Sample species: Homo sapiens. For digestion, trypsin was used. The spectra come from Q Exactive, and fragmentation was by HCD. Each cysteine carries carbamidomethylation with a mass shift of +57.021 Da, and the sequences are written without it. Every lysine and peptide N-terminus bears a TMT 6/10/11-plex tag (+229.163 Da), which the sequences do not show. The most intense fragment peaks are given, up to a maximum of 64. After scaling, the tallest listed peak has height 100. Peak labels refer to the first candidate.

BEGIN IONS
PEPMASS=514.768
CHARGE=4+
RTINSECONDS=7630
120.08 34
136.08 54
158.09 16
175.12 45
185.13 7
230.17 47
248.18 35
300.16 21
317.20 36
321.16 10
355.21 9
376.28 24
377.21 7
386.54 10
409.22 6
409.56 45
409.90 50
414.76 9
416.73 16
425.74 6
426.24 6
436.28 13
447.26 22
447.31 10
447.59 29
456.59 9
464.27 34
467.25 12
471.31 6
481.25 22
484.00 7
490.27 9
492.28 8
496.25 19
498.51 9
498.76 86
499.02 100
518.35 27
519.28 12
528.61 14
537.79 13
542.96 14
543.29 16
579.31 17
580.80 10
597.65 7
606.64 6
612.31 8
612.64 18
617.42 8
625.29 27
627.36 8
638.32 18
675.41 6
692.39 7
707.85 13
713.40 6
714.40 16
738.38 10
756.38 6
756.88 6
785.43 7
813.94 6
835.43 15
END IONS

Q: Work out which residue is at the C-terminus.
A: That is arginine (R).

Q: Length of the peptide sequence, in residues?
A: 15 residues.

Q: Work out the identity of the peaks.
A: {"175.12": "y1 +R", "409.22": "y3 +AY", "496.25": "y4 +S", "625.29": "y5 +E", "738.38": "y6 +L", "835.43": "y7 +P", "317.20": "b1 +S", "464.27": "b2 +F", "416.73": "b5^2+ +PRD", "481.25": "b6^2+ +E", "537.79": "b7^2+ +L", "158.09": "y1-NH3", "321.16": "y2-NH3", "436.28": "a2", "498.76": "precursor-CH4SO^4+", "120.08": "imm F", "136.08": "imm Y", "230.17": "intact tag", "499.02": "precursor-CH4SO^4+ isotope"}

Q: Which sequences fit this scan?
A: SFPRDELM[Oxidation]PLESAYR (prob. 90%)

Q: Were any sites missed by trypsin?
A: The sequence shows 1: after R4.

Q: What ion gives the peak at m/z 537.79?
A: m/z 537.79, ion b7^2+, the first 7 residues (SFPRDEL), charge 2+.

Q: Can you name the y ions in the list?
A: y1, y3, y4, y5, y6 and y7.

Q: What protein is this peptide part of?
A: Cartilage-associated protein (CRTAP, O75718), residues 35 to 49.